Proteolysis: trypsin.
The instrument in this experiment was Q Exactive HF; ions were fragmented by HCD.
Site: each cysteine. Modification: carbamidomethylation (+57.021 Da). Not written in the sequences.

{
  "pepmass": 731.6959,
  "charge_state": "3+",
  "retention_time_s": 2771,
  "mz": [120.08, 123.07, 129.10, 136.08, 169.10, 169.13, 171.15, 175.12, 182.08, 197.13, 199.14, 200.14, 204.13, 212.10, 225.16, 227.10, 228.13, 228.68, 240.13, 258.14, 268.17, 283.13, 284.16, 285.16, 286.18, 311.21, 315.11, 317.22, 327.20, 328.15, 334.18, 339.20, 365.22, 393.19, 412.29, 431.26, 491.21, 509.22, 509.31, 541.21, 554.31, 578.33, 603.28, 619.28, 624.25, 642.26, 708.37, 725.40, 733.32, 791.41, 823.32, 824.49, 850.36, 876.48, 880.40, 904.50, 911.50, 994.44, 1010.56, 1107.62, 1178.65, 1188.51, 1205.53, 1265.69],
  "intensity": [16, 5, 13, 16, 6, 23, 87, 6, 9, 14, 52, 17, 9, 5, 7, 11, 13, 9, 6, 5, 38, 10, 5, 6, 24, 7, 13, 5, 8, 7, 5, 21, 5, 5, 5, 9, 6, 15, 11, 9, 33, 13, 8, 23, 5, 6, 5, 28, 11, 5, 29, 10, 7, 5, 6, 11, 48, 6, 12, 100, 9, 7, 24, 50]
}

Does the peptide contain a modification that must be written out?
None to report.

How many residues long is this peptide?
Its length is 19 residues.

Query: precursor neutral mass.
It is 2192.066 Da, since (m/z − 1.00728) × 3 gives that value.

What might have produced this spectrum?
NLGYLLNSLPNNFNPESMR (prob. 99%)

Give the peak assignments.
175.12 y1, 393.19 y3, 619.28 y5, 733.32 y6, 880.40 y7, 994.44 y8, 1205.53 y10, 603.28 y10²⁺, 228.13 b2, 285.16 b3, 1188.51 y10-NH3, 200.14 a2, 120.08 immonium F, 136.08 immonium Y

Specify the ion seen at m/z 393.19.
m/z: 393.19 | Ion: y3 | Description: the last 3 residues (SMR), charge 1+

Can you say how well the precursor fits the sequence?
The calculated m/z comes out at 731.6968, for an error of -1.2 ppm.

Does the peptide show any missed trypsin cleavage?
Missed sites: 0.